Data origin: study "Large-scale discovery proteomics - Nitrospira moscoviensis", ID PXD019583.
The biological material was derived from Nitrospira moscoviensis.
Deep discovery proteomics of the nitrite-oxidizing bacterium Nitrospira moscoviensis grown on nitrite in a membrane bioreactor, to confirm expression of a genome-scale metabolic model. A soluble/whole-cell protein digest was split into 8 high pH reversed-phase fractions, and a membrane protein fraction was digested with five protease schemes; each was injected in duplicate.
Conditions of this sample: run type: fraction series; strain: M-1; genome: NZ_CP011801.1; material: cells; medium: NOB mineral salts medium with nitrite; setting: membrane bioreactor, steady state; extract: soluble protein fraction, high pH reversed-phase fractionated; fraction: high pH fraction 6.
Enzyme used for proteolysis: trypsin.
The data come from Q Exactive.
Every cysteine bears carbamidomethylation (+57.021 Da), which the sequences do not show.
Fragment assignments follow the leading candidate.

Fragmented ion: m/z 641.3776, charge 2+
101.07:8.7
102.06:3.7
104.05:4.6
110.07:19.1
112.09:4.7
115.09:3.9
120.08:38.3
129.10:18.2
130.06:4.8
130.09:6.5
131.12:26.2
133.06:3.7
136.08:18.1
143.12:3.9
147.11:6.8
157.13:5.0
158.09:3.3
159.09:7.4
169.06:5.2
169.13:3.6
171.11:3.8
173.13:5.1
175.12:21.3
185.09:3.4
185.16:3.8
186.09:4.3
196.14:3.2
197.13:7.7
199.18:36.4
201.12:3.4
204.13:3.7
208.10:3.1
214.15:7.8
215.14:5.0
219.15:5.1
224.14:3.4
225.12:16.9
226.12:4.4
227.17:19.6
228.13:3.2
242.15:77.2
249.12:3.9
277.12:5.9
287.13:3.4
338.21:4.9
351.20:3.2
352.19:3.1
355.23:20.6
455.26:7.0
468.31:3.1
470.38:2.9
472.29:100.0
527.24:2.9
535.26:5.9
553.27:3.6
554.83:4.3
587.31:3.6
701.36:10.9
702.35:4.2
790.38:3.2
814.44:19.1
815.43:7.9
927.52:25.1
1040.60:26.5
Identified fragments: y1 +R (175.12), y4 +PSL (472.29), y5 +D (587.31), y6 +N (701.36), y7 +L (814.44), y8 +L (927.52), y9 +I (1040.60), b2 +IQ (242.15), b3 +I (355.23), b4 +L (468.31), y1-NH3 (158.09), y4-NH3 (455.26), b2-H2O (224.14), b2-NH3 (225.12), b3-NH3 (338.21), a2 (214.15), int. SL-CO (173.13), int. PS (185.09), int. IL-CO (199.18), int. SL (201.12), int. IL (227.17), int. LN (228.13), Q immonium (101.07), R-NH3 immonium (112.09)
Proposed peptide: IQILLNDPSLR (prob. 0.99)
Precursor error: -3.6 ppm; Cleavages seen: 7 of 10; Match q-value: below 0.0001; Neutral mass: 1280.741 Da; Stretches of unproven order: I1-Q2, P8-L10